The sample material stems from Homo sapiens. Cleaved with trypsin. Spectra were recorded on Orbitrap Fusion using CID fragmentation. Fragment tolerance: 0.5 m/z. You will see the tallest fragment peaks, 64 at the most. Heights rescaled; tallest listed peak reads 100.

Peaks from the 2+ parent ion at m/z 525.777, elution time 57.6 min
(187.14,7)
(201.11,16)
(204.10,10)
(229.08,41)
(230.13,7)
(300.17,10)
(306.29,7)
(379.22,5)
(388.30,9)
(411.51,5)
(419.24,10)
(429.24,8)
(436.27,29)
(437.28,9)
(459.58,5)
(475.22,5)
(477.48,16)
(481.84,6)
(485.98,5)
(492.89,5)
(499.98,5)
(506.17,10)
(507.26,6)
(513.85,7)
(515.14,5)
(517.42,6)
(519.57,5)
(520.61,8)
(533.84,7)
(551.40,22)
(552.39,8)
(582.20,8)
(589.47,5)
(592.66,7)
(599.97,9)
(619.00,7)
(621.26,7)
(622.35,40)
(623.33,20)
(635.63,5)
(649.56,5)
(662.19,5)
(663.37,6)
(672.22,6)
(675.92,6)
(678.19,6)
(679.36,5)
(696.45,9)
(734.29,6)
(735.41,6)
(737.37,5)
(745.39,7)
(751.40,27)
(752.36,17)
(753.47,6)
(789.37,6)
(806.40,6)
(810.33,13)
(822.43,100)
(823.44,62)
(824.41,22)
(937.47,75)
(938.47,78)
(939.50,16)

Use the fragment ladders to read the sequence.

Charge 2+ and m/z 525.777 put the neutral mass of the precursor at 1049.539 Da.

The y-ion series, read from the C-terminus, with a start of 19.018 (water plus a proton):
y2 204.10: +185.08 = a gap (could be A + N, or G + K/Q, in either order)
y4 388.30: +184.20 = a gap (could be A + L/I, or P + S, in either order)
y5 551.40: +163.10 = Y
y6 622.35: +70.95 = A
y7 751.40: +129.05 = E
y8 822.43: +71.03 = A
y9 937.47: +115.04 = D
Between the last y ion and the whole peptide (MH+): 113.08 = L/I

Start at 1.007 (a proton) and follow the b series from the N-terminus:
b2 229.08: +228.07 = a gap (could be D + L/I, or E + V, or M + P, or N + N, in either order)
b3 300.17: +71.09 = A
b4 429.24: +129.07 = E
b6 663.37: +234.13 = a gap (could be A + Y, or F + S, or H + P, or M(+15.99) + S, in either order)
b7 734.29: +70.92 = A
Delta (MH+ - H2O - last b): 298.25 = a stretch that the mass alone does not identify

Between the cleavages of b 734.29 and y 204.10, by the precursor mass: 113.16 = L/I

Partial sequence: LDAEAYAL<gap 185.08>. Leu and Ile weigh the same, so both are written L.

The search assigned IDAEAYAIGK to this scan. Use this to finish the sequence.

185.08 Da is GK, whose residues add up to 185.116.
The peptide's calculated mass is 1049.539 Da.

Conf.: 0.99
Ions assigned:
y8: 822.43
y9: 937.47
y8+i: 823.44
b2: 229.08
y6: 622.35
y7: 751.40
y5: 551.40
y6+i: 623.33
a2: 201.11
b3: 300.17
y2: 204.10
y4: 388.30
y5+i: 552.39
b4: 429.24
y2-NH3: 187.14
b7: 734.29
b6: 663.37